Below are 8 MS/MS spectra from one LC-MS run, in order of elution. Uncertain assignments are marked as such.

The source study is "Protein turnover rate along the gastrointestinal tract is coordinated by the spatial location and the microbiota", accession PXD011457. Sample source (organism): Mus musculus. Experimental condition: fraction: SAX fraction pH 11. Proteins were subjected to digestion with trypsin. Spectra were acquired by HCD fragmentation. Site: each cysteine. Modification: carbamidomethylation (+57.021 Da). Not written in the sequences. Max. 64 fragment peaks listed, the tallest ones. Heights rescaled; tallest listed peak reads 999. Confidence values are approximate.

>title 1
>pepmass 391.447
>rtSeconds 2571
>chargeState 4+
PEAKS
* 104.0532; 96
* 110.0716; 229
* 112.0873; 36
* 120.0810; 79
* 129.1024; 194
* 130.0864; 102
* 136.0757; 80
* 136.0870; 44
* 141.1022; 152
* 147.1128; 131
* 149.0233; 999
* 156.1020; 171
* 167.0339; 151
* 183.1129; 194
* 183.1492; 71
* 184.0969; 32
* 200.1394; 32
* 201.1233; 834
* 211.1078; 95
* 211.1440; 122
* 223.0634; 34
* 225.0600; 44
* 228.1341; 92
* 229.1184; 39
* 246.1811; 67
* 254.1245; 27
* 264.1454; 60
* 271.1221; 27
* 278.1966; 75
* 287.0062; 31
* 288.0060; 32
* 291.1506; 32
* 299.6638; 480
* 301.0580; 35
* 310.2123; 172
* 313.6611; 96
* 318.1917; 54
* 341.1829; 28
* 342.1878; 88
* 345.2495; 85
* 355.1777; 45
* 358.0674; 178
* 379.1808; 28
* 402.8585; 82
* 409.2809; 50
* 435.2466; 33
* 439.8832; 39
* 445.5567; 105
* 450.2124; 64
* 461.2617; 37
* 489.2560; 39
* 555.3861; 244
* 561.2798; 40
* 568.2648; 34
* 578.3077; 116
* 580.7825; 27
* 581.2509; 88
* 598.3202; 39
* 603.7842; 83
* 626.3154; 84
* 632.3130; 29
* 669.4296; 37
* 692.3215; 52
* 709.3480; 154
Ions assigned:
mz,ion
147.1128,y1
578.3077,y5
709.3480,y6
355.1777,y6++
632.3130,y10++
445.5567,y11+++
229.1184,b2
129.1024,y1-H2O
130.0864,y1-NH3
561.2798,y5-NH3
692.3215,y6-NH3
211.1078,b2-H2O
201.1233,a2
342.1878,internal-ANR
489.2560,internal-ANRF
104.0532,immonium M
110.0716,immonium H
112.0873,immonium R-NH3
120.0810,immonium F
Best hit: DIANRFHMMRGSK
Probability: 90%
Matched intensity: 35%
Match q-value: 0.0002
Protein's organism: Mus musculus

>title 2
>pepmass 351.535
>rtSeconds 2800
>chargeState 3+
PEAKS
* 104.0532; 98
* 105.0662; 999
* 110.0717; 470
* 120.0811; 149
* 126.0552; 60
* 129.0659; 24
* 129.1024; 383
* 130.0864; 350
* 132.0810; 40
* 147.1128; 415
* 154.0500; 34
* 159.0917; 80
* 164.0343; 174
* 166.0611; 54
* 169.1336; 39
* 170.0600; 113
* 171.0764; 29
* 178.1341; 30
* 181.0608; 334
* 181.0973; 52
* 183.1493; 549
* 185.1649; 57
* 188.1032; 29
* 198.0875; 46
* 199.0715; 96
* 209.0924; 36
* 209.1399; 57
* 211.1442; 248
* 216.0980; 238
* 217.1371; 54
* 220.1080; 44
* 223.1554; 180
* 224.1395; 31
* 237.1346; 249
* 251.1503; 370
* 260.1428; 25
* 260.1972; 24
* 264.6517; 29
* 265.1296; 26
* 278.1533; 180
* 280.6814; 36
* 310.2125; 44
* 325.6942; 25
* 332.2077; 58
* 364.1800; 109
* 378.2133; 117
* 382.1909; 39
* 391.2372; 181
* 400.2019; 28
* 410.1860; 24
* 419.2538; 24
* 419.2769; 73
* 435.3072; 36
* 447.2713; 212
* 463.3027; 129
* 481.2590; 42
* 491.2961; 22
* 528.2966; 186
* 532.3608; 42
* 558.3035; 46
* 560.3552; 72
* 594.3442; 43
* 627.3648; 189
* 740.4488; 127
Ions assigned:
mz,ion
147.1128,y1
278.1533,y2
391.2372,y3
528.2966,y4
264.6517,y4++
627.3648,y5
740.4488,y6
419.2538,y7++
216.0980,b2
129.1024,y1-H2O
130.0864,y1-NH3
260.1428,y2-H2O
198.0875,b2-H2O
199.0715,b2-NH3
188.1032,a2
310.2125,internal-PLV
382.1909,internal-HLM
447.2713,internal-PLVH
463.3027,internal-LVHL
481.2590,internal-VHLM
560.3552,internal-PLVHL
104.0532,immonium M
110.0717,immonium H
Best hit: SQPLVHLMK
Probability: 99%
Matched intensity: 43%
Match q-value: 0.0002
Protein's organism: Mus musculus

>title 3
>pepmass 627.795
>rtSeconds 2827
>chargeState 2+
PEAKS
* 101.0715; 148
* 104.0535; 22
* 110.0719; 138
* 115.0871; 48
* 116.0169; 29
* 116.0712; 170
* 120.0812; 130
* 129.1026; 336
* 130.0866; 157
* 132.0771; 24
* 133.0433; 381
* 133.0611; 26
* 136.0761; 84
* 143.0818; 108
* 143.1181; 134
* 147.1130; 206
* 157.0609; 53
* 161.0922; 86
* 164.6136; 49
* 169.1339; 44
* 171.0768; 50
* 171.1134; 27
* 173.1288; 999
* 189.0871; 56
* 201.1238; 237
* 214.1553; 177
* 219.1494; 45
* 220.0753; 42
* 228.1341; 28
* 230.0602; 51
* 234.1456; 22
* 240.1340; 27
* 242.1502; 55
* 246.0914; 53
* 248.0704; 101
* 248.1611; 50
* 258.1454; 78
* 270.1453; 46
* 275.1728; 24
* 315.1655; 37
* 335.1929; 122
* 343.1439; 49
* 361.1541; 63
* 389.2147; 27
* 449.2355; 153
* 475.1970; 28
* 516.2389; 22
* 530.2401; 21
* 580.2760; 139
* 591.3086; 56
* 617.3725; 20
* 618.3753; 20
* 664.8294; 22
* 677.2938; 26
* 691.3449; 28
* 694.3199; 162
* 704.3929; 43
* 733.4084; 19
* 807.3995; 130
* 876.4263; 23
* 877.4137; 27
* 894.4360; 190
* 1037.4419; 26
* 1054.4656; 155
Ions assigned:
mz,ion
147.1130,y1
248.1611,y2
335.1929,y3
449.2355,y4
580.2760,y5
694.3199,y6
807.3995,y7
894.4360,y8
1054.4656,y9
201.1238,b2
361.1541,b3
129.1026,y1-H2O
130.0866,y1-NH3
677.2938,y6-NH3
876.4263,y8-H2O
877.4137,y8-NH3
1037.4419,y9-NH3
343.1439,b3-H2O
173.1288,a2
161.0922,internal-ST-CO
171.0768,internal-ST-H2O
189.0871,internal-ST
220.0753,internal-CS-CO
228.1341,internal-LN
230.0602,internal-CS-H2O
246.0914,internal-NM
248.0704,internal-CS
315.1655,internal-SLN
475.1970,internal-CSLN
104.0535,immonium M
133.0433,immonium C(cam)
Best hit: SLCSLNMNSTK
Probability: 99%
Matched intensity: 68%
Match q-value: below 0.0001
Protein's organism: Mus musculus

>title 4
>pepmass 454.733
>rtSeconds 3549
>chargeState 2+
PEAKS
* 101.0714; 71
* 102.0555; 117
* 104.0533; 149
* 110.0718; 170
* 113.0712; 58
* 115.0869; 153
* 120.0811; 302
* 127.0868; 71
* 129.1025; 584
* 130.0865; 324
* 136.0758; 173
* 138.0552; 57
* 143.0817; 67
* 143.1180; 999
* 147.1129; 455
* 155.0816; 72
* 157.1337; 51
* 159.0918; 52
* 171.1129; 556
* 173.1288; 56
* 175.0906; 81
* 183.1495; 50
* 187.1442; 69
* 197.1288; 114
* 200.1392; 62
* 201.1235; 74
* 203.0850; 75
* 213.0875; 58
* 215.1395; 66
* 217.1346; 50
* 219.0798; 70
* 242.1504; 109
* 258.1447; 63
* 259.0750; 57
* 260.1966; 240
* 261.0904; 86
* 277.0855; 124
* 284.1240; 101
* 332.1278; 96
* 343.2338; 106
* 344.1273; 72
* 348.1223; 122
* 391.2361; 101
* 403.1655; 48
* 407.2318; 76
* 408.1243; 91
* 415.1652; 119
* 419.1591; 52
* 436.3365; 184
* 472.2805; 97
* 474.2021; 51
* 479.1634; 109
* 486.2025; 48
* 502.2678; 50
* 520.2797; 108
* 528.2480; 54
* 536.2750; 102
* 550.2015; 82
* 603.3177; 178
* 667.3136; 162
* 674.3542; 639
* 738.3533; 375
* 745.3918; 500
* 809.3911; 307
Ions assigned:
mz,ion
147.1129,y1
260.1966,y2
391.2361,y3
520.2797,y4
667.3136,y5
738.3533,y6
809.3911,y7
171.1129,b2
242.1504,b3
129.1025,y1-H2O
130.0865,y1-NH3
502.2678,y4-H2O
603.3177,y5-CH4SO
674.3542,y6-CH4SO
745.3918,y7-CH4SO
143.1180,a2
348.1223,internal-AM[Oxidation]E
408.1243,internal-M[Oxidation]EM
419.1591,internal-AAM[Oxidation]E
479.1634,internal-AM[Oxidation]EM
102.0555,immonium E
104.0533,immonium M
Best hit: VAAM[Oxidation]EMLK
Probability: 75%
Could also be: VAAMEM[Oxidation]LK (confidence 20%)
Protein's organism: Mus musculus

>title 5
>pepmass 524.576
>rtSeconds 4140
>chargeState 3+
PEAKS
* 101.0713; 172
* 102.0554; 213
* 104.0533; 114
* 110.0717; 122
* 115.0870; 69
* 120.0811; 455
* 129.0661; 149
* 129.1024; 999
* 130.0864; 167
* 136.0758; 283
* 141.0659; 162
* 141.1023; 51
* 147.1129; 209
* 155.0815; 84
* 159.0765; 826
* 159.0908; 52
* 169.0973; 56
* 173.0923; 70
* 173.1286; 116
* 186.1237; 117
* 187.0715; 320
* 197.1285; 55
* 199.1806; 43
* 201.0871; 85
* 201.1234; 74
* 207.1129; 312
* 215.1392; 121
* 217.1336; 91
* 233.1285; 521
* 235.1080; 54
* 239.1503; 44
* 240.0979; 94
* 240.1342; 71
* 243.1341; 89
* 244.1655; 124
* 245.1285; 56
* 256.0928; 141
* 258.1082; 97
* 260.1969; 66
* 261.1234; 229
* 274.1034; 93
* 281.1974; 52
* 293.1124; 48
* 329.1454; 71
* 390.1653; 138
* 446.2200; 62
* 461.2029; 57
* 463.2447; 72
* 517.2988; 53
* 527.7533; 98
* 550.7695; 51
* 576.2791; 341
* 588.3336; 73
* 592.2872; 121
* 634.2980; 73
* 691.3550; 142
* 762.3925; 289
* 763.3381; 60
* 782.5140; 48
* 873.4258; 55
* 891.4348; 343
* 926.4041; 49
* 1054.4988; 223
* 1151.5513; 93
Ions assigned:
mz,ion
147.1129,y1
463.2447,y3
592.2872,y4
691.3550,y5
762.3925,y6
891.4348,y7
446.2200,y7++
1054.4988,y8
527.7533,y8++
1151.5513,y9
576.2791,y9++
187.0715,b2
274.1034,b3
129.1024,y1-H2O
130.0864,y1-NH3
873.4258,y7-H2O
256.0928,b3-H2O
159.0765,a2
173.0923,internal-EA-CO
201.0871,internal-EA
207.1129,internal-SF-CO
217.1336,internal-FP-CO
233.1285,internal-PY-CO
235.1080,internal-SF
245.1285,internal-FP
261.1234,internal-PY
293.1124,internal-YE
390.1653,internal-PYE
461.2029,internal-PYEA
102.0554,immonium E
120.0811,immonium F
136.0758,immonium Y
Best hit: DASFPYEAVERCK
Probability: 99%
Matched intensity: 73%
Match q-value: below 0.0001
Protein's organism: Mus musculus

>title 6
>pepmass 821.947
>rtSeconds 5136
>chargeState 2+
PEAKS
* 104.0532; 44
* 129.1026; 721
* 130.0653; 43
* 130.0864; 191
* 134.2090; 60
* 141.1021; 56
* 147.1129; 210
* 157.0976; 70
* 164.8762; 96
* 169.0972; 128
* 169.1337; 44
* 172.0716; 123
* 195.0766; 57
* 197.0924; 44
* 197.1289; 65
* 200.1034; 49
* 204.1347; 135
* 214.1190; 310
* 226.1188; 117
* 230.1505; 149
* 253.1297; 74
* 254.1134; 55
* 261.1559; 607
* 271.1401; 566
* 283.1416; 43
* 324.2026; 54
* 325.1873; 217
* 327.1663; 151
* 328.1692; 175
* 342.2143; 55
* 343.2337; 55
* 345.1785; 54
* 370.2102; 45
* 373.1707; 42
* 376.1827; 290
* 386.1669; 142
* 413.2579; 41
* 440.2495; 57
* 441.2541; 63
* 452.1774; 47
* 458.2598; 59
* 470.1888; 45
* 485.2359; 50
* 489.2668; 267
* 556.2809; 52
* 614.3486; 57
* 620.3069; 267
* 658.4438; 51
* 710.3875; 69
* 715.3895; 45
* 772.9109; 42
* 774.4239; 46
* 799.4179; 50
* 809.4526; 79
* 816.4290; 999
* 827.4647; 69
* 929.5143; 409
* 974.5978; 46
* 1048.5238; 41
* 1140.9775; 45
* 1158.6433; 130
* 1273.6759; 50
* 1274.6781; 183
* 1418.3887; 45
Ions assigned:
mz,ion
147.1129,y1
204.1347,y2
261.1559,y3
376.1827,y4
489.2668,y5
620.3069,y6
816.4290,y8
929.5143,y9
1273.6759,y12
715.3895,y14++
214.1190,b2
271.1401,b3
370.2102,b4
485.2359,b5
827.4647,b8
129.1026,y1-H2O
130.0864,y1-NH3
197.0924,b2-NH3
253.1297,b3-H2O
254.1134,b3-NH3
809.4526,b8-H2O
342.2143,a4
157.0976,internal-GV
169.1337,internal-PV-CO
172.0716,internal-NG
197.1289,internal-PV
230.1505,internal-TK
327.1663,internal-DTK-H2O
328.1692,internal-PVM
343.2337,internal-TKL
345.1785,internal-DTK
373.1707,internal-GVDT
386.1669,internal-NGVD
441.2541,internal-LPVM
458.2598,internal-DTKL
556.2809,internal-PVMLD
104.0532,immonium M
Best hit: VNGVDTKLPVMLDGGK
Probability: 99%
Matched intensity: 78%
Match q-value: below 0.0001
Protein's organism: Mus musculus

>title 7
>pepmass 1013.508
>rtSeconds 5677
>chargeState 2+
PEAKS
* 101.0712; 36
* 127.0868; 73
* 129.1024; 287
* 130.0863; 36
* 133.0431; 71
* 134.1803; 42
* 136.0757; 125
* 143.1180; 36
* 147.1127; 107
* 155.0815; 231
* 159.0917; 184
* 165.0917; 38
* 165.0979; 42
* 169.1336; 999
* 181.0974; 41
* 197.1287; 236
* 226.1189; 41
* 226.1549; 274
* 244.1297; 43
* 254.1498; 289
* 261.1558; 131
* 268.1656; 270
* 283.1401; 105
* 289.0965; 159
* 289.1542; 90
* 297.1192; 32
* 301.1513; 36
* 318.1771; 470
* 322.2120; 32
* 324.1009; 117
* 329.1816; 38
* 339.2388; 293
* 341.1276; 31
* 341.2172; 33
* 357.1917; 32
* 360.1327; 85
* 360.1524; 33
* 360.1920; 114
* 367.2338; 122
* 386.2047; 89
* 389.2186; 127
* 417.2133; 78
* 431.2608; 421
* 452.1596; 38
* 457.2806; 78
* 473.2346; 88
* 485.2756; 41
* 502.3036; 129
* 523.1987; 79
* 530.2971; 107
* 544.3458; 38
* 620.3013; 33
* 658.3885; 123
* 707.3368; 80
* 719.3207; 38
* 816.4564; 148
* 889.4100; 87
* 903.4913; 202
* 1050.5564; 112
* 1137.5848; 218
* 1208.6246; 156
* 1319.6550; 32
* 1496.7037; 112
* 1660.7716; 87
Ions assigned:
mz,ion
147.1127,y1
261.1558,y2
318.1771,y3
431.2608,y4
544.3458,y5
658.3885,y6
816.4564,y8
903.4913,y9
1050.5564,y10
1137.5848,y11
1208.6246,y12
1496.7037,y14
268.1656,b3
367.2338,b4
530.2971,b5
129.1024,y1-H2O
130.0863,y1-NH3
244.1297,y2-NH3
301.1513,y3-NH3
1319.6550,y13-NH3
143.1180,a2
339.2388,a4
502.3036,a5
254.1498,internal-GPV
329.1816,internal-TNI
341.2172,internal-NII
360.1327,internal-CQA
360.1524,internal-SGTN
360.1920,internal-PVY
386.2047,internal-GTNI
417.2133,internal-GPVY
452.1596,internal-YCQ
523.1987,internal-YCQA
719.3207,internal-PVYCQA
101.0712,immonium Q
133.0431,immonium C(cam)
136.0757,immonium Y
Best hit: LGPVYCQASFSGTNIIGNK
Probability: 99%
Matched intensity: 58%
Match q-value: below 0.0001
Protein's organism: Mus musculus

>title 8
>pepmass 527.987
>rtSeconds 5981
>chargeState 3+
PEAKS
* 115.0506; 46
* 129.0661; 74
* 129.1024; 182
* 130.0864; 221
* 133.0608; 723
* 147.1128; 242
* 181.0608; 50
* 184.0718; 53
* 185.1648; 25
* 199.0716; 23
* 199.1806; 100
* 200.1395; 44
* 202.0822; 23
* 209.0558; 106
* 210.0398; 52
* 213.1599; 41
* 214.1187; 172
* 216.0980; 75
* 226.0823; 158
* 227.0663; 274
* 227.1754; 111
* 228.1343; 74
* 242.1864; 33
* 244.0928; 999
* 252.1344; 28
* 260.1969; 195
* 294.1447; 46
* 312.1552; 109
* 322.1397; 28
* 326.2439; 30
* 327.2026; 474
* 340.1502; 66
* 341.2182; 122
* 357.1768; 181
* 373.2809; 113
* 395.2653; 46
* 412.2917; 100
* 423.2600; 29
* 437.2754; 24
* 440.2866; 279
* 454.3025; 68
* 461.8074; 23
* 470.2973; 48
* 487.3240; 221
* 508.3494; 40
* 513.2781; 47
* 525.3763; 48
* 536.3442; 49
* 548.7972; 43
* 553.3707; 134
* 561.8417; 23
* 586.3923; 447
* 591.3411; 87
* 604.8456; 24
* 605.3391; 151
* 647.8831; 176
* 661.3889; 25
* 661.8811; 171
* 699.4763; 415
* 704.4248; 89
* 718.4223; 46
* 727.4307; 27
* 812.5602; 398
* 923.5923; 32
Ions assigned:
mz,ion
147.1128,y1
260.1969,y2
373.2809,y3
513.2781,b9++
548.7972,b10++
605.3391,b11++
661.8811,b12++
718.4223,b13++
129.1024,y1-H2O
130.0864,y1-NH3
242.1864,y2-H2O
Best hit: AEDRANVLRALLLK
Probability: 90%
Matched intensity: 17%
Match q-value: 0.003
Protein's organism: Mus musculus
Further peaks fit a co-eluting peptide: DQLIVNLLK, charge 2, m/z 528.33; its peaks: b2 244.0928, b3 357.1768, y4 487.3240, y5 586.3923, y6 699.4763, y7 812.5602